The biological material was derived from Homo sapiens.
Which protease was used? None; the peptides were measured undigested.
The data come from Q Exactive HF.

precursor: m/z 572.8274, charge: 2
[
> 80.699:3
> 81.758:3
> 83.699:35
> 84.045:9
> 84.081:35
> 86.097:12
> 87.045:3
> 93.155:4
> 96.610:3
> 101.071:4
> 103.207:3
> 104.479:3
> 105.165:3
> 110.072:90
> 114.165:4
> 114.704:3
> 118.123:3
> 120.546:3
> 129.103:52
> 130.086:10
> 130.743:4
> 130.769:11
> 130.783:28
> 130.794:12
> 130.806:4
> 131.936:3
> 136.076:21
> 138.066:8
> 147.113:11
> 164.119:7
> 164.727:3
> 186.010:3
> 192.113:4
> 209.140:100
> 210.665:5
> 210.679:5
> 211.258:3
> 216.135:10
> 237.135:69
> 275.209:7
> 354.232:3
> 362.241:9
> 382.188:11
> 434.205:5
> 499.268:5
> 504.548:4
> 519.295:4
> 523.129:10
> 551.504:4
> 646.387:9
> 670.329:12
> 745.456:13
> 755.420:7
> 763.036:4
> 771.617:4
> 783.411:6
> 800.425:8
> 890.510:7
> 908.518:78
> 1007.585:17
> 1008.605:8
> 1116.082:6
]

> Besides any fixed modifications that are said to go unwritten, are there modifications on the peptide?
Nope.

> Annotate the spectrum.
K-NH3 immonium 84.081
L/I immonium 86.097
H immonium 110.072
y1-H2O 129.103
y1-NH3 130.086
Y immonium 136.076
y1 147.113
a2 209.140
SK internal 216.135
b2 237.135
y2 275.209
y3 362.241
b3-H2O 382.188
YVGN internal 434.205
b4 499.268
y6 646.387
b6 670.329
y7 745.456
a7 755.420
b7 783.411
y8-H2O 890.510
y8 908.518
y9 1007.585

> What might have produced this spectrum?
* HVYVGNISKK 99%

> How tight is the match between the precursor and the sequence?
Using the theoretical m/z of 572.8273, one obtains an error of +0.2 ppm.

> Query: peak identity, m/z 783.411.
The ion b7 accounts for m/z 783.411: the first 7 residues (HVYVGNI), charge 1+.

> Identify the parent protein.
Little elongation complex subunit 1 (ICE1, Q9Y2F5), residues 1936 to 1945.

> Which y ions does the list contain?
y1, y2, y3, y6, y7, y8 and y9.